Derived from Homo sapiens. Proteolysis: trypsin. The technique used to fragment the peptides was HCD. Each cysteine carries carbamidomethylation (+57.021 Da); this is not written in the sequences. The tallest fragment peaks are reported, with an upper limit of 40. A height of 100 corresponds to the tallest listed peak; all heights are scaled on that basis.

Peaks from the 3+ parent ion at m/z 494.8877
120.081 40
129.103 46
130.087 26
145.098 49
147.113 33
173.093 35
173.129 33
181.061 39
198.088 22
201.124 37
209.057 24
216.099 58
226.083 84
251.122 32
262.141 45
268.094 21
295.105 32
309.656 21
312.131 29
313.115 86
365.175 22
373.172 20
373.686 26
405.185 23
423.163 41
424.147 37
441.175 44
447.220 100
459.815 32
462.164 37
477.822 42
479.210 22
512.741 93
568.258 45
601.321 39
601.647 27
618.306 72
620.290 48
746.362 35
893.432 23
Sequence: ENSQMFQ[+0.9840]GRPCK 0.90
Mods: deamidation on Q7 | Calculated mass: 1481.6391 Da | Error: +1.4 ppm | Share of listed intensity explained: 50% | Protein: Carboxypeptidase D (CPD, O75976) | Location: 710-721 | Protein's organism: Homo sapiens | Order not shown by the fragments: E1-N2, S3-Q4, Q7-C11
Assignments:
147.113,y1
746.362,y6
373.686,y6++
893.432,y7
447.220,y7++
512.741,y8++
620.290,y10++
129.103,y1-H2O
130.087,y1-NH3
365.175,y6-NH3++
568.258,y9-NH3++
226.083,b2-H2O
313.115,b3-H2O
441.175,b4-H2O
216.099,a2
120.081,imm. F